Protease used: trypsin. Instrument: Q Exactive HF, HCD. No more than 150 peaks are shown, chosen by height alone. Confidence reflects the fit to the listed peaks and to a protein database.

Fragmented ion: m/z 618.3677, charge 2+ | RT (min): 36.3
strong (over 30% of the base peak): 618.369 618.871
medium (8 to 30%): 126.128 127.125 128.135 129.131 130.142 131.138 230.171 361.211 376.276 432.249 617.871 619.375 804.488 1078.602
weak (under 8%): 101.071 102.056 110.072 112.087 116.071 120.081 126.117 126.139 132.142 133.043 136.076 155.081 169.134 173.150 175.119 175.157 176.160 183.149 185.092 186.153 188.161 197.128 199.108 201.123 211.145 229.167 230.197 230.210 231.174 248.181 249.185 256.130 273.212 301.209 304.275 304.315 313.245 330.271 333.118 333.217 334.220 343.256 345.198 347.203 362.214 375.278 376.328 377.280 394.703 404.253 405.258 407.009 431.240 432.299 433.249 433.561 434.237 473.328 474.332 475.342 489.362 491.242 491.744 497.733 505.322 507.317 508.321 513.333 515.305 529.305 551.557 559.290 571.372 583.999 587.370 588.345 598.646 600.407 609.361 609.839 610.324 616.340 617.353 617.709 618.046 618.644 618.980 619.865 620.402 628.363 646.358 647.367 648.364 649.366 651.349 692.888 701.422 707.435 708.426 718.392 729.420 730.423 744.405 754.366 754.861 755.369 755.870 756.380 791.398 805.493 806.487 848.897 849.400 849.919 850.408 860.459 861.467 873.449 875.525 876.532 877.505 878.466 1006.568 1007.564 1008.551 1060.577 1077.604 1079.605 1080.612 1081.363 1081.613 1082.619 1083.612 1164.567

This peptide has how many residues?
Residue count: 7.

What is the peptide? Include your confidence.
[+229.1629]-MAPSIMK[+229.1629] [secure, 99%]

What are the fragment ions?
y1+ at 376.28, y2+ at 507.32, y3+ at 620.40, y4+ at 707.44, y5+ at 804.49, y6+ at 875.53, b1+ at 361.21, b2+ at 432.25, b3+ at 529.31, b4+ at 616.34, b5+ at 729.42, b6+ at 860.46, a1+ at 333.22, a2+ at 404.25, a5+ at 701.42, precursor-H2O++ at 609.36, precursor++ at 618.37, internal PS at 185.09, internal SI at 201.12, internal APS at 256.13, tag ion at 230.17, tag reporter at 126.12, tag reporter at 126.13, tag reporter at 127.13, tag reporter at 128.14, tag reporter at 129.13, tag reporter at 130.14, tag reporter at 131.14, tag reporter iso1 at 132.14, tag ion iso1 at 231.17, a1+ iso1 at 334.22, b1+ iso1 at 362.21, y1+ iso1 at 377.28, a2+ iso1 at 405.26, b2+ iso1 at 433.25, y2+ iso1 at 508.32, precursor++ iso1 at 618.87, precursor++ iso2 at 619.38, b5+ iso1 at 730.42, y5+ iso1 at 805.49, b6+ iso1 at 861.47, y6+ iso1 at 876.53

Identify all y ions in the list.
y1, y2, y3, y4, y5 and y6.

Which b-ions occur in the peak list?
b1, b2, b3, b4, b5 and b6.

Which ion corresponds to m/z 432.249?
The annotation at m/z 432.249 is b2+, which stands for the first 2 residues (MA), charge 1+.